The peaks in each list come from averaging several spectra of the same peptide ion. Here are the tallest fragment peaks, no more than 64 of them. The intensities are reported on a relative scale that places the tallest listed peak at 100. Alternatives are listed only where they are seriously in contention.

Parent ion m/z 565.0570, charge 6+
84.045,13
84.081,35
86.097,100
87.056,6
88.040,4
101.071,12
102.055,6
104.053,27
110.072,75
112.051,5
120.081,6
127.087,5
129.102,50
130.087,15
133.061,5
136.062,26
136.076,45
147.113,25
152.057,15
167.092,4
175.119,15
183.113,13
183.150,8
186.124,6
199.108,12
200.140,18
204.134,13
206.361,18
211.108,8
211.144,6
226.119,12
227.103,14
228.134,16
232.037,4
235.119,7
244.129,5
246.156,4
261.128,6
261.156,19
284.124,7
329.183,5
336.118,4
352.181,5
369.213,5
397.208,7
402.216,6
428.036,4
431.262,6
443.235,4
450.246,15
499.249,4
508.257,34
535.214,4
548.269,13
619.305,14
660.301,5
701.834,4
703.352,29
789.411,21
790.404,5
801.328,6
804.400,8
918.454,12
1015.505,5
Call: YGDQAMAGMDHSQMMGHMGHGNM[Oxidation]NHMNHGGK (confidence 10%) / YGDQAMAGMDHSQMMGHMGHGNMNHM[Oxidation]NHGGK (confidence 10%) / YGDQAMAGMDHSQMMGHM[Oxidation]GHGNMNHMNHGGK (confidence 5%) / YGDQAMAGMDHSQM[Oxidation]MGHMGHGNMNHMNHGGK (confidence 5%)
Fragment annotation for the leading candidate: 84.05: Imm-Q-NH3 | 84.08: Imm-K-NH3 | 87.06: Imm-N | 88.04: Imm-D | 101.07: Imm-Q | 104.05: Imm-M | 110.07: Imm-H | 129.10: y1-H2O | 130.09: y1-NH3 | 136.08: Imm-Y | 147.11: y1 | 186.12: y2-H2O | 204.13: y2 | 244.13: y3-NH3 | 261.16: y3 | 336.12: b3 | 535.21: b5

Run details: This one is from Escherichia coli. MS/MS fragmentation: HCD.